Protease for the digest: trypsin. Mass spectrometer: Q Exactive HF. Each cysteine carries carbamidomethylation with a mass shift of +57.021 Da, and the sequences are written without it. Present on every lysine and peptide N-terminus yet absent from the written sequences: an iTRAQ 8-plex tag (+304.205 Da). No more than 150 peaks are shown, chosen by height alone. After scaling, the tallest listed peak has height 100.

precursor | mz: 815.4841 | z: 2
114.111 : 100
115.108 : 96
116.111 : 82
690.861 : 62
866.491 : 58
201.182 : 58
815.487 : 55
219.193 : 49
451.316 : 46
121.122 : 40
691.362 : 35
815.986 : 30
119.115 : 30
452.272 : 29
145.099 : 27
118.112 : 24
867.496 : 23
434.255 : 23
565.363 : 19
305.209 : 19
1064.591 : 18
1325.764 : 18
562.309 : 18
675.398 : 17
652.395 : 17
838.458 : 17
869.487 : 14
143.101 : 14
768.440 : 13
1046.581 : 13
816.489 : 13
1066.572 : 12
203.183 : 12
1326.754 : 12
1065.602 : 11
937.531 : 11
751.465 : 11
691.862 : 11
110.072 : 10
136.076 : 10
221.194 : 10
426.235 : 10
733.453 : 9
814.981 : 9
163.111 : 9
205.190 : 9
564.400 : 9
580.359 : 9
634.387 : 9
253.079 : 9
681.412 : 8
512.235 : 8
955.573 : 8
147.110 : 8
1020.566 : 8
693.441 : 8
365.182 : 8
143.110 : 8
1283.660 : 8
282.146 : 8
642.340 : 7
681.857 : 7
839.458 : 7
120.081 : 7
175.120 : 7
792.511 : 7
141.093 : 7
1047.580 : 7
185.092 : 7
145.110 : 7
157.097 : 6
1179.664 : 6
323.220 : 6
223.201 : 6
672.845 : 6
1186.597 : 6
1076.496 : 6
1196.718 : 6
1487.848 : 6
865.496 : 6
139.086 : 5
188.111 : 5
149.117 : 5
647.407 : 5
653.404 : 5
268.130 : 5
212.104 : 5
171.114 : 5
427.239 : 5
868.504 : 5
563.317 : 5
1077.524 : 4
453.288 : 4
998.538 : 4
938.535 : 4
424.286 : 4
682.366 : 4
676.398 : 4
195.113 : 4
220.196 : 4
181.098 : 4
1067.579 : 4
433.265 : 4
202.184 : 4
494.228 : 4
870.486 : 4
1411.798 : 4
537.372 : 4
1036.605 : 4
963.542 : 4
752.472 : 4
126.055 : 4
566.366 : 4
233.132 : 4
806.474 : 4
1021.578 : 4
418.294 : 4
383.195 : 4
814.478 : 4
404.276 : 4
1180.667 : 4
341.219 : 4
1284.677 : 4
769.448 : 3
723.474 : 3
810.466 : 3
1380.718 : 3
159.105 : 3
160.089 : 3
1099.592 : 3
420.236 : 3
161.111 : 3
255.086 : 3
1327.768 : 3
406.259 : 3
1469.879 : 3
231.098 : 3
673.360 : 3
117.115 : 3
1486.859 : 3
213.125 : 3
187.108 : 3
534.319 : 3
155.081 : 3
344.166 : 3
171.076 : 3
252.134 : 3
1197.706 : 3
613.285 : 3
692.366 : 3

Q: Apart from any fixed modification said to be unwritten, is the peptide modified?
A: No, none to report.

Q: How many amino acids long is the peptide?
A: Length: 8 residues.

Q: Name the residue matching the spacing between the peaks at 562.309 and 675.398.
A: Spacing 113.089 -> leucine or isoleucine (L/I), residue mass 113.084.

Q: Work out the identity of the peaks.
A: 451.32 [y1] | 564.40 [y2] | 693.44 [y3] | 792.51 [y4] | 955.57 [y5] | 1196.72 [y7] | 434.26 [b1] | 562.31 [b2] | 675.40 [b3] | 838.46 [b4] | 937.53 [b5] | 1066.57 [b6] | 1179.66 [b7] | 406.26 [a1] | 534.32 [a2] | 647.41 [a3] | 810.47 [a4] | 806.47 [prec-H2O²⁺] | 815.49 [prec²⁺] | 136.08 [Y immonium] | 114.11 [tag reporter] | 115.11 [tag reporter] | 116.11 [tag reporter] | 117.12 [tag reporter] | 118.11 [tag reporter] | 119.12 [tag reporter] | 121.12 [tag reporter] | 563.32 [b2 13C] | 676.40 [b3 13C] | 815.99 [prec²⁺ 13C] | 816.49 [prec²⁺ 13C2] | 839.46 [b4 13C] | 938.54 [b5 13C] | 1067.58 [b6 13C] | 1180.67 [b7 13C]

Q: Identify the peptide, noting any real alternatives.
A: EQLYVELK (very strong)
Probable second peptide in the scan: FLSVDPTPPSTETSTEK (3+), giving 565.36 [b2] | 580.36 [y2] | 652.40 [b3] | 681.41 [y3] | 751.47 [b4] | 768.44 [y4] | 866.49 [b5] | 869.49 [y5] | 963.54 [b6] | 1064.59 [b7] | 1283.66 [y9] | 1380.72 [y10]